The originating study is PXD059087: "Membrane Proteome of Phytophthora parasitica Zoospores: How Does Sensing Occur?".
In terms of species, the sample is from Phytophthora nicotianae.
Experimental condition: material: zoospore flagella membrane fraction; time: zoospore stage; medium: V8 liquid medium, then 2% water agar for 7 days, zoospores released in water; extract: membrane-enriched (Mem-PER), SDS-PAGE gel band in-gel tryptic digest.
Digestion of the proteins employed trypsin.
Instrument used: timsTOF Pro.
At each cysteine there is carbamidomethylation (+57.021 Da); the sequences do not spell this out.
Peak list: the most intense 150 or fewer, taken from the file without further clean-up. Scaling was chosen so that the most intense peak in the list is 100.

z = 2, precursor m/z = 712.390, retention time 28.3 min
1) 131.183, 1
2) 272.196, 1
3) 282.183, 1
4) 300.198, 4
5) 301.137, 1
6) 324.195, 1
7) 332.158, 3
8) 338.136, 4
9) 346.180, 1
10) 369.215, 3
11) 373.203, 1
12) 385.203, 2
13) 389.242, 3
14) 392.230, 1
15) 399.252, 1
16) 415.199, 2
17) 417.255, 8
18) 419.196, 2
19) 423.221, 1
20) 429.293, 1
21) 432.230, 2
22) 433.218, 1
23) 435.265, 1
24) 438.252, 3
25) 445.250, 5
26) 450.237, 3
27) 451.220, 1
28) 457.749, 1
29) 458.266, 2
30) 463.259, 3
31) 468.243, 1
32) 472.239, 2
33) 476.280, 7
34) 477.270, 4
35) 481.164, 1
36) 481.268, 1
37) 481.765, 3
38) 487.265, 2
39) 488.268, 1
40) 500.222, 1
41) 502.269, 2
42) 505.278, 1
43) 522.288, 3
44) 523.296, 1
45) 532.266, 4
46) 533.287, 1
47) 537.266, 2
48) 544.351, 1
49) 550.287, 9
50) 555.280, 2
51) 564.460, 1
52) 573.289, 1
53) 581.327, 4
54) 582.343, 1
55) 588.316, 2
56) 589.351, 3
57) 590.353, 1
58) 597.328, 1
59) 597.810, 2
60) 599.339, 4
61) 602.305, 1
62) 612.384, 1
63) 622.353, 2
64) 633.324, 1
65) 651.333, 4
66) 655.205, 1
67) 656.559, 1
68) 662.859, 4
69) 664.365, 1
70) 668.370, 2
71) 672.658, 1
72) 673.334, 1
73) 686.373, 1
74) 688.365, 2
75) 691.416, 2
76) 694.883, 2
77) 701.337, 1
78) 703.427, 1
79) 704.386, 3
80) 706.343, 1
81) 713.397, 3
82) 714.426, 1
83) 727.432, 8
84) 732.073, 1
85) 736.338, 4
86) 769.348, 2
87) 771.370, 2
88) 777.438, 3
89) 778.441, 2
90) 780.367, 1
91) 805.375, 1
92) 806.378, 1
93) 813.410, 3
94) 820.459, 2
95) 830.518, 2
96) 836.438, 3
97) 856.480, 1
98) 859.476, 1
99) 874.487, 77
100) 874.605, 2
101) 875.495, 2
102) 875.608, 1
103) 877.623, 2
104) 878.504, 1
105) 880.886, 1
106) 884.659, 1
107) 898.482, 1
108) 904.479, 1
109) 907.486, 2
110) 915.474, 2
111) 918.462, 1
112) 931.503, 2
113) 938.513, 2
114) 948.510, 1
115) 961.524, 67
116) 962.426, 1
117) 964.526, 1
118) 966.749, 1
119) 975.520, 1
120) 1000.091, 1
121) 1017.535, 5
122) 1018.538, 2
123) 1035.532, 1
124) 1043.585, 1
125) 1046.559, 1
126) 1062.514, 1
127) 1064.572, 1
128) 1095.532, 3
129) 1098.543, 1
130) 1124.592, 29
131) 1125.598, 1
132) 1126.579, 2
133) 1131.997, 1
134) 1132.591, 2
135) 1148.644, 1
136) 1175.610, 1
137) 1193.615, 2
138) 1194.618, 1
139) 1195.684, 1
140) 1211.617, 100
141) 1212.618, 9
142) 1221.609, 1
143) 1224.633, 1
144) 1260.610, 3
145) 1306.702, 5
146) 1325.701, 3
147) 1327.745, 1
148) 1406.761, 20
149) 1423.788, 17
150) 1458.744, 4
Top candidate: VLSYSPSTLSLKE (0.99)
Modified residues: none
Matched intensity: 61%
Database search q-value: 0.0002
Neutral mass: 1422.765 Da
Termini: one end was not made by the enzyme
Stretches of unproven order: S7-T8, K12-E13
Ion assignments: 272.196 = a3, 282.183 = b3-H2O, 300.198 = b3, 338.136 = int(SYS), 389.242 = y3, 435.265 = a4, 445.250 = b4-H2O, 451.220 = int(LSYS), 458.266 = y4-H2O, 463.259 = b4, 476.280 = y4, 481.268 = y9^2+, 550.287 = b5, 589.351 = y5, 590.353 = y5 iso1, 597.810 = y11-NH3^2+, 599.339 = int(PSTLSL), 662.859 = y12^2+, 777.438 = y7, 778.441 = y7 iso1, 856.480 = y8-H2O, 874.487 = y8, 875.495 = y8 iso1, 948.510 = b9, 961.524 = y9, 1017.535 = b10-H2O, 1018.538 = b10-H2O iso1, 1035.532 = b10, 1124.592 = y10, 1125.598 = y10 iso1, 1148.644 = b11, 1193.615 = y11-H2O, 1194.618 = y11-H2O iso1, 1211.617 = y11, 1212.618 = y11 iso1, 1306.702 = y12-H2O